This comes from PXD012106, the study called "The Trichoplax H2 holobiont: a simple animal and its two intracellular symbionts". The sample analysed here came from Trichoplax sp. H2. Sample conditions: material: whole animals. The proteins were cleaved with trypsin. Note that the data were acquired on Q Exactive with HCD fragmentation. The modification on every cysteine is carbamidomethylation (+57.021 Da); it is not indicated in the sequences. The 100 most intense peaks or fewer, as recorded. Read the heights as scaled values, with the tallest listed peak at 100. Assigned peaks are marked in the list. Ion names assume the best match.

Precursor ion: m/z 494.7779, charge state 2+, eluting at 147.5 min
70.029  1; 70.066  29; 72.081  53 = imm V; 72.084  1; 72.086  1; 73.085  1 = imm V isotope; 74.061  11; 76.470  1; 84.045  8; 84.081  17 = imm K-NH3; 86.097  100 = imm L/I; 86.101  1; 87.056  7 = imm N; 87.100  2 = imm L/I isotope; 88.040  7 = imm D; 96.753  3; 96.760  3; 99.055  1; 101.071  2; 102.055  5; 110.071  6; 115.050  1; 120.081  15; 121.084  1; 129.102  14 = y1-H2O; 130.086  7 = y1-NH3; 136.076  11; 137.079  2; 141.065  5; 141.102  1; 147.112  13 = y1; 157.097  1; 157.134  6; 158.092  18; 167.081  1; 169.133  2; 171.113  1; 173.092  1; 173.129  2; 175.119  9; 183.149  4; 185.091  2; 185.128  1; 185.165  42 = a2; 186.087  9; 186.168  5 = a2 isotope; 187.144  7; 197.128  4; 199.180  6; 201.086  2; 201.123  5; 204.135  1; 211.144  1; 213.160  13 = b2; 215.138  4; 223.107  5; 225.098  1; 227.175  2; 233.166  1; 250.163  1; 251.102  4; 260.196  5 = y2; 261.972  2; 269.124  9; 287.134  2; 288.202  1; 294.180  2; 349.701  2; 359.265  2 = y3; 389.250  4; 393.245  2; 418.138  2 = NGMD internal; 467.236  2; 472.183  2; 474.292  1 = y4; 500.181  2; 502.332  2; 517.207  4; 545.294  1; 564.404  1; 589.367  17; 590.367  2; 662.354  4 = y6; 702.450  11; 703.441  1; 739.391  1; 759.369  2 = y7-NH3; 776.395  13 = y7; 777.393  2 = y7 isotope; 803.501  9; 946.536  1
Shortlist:
- VLNGMDVIK (0.99)
Modifications: none
Molecular formula: C43H77N11O13S
Precursor mass error: -1.1 ppm
Intensity explained: 52%
Bond coverage: 6 of 8
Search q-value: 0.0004
Precursor neutral mass: 987.541 Da
Probable co-eluting peptide: NATISLLTR [z=2] - 175.119 y1 | 186.087 b2 | 287.134 b3 | 389.250 y3 | 502.332 y4 | 589.367 y5 | 702.450 y6 | 803.501 y7